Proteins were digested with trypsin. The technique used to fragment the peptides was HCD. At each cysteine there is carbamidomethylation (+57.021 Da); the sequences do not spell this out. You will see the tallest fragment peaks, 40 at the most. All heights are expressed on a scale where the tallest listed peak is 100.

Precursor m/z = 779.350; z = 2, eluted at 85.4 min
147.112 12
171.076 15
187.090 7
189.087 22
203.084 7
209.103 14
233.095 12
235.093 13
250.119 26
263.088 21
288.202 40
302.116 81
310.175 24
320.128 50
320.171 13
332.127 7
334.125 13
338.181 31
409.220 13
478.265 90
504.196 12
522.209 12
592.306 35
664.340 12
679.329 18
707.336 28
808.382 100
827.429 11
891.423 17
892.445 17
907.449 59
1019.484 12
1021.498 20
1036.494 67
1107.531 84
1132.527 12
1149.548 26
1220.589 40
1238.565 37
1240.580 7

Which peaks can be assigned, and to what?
[(147.11, "y1 +K"), (310.18, "y2 +Y"), (478.27, "y4 +PA"), (592.31, "y5 +N"), (707.34, "y6 +D"), (808.38, "y7 +T"), (907.45, "y8 +V"), (1036.49, "y9 +E"), (1107.53, "y10 +A"), (1238.57, "y11 +M"), (189.09, "b2 +ST"), (320.13, "b3 +M"), (522.21, "b5 +MA"), (171.08, "b2-H2O"), (302.12, "b3-H2O"), (504.20, "b5-H2O"), (203.08, "int MA"), (233.10, "int TM"), (235.09, "int MM-CO"), (263.09, "int MM"), (332.13, "int MAE"), (334.13, "int MMA")]

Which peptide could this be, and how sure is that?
{"STMMAEVTDNPAYK": 0.99}

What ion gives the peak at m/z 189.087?
At m/z 189.087 the ion is b2, which denotes the first 2 residues (ST), charge 1+.

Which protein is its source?
Acetylornithine aminotransferase (AZI86_07345, A0A150WQS7, Bdellovibrio bacteriovorus), residues 186 to 199; number of other genes with the same peptide: 3.

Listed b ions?
b2, b3 and b5.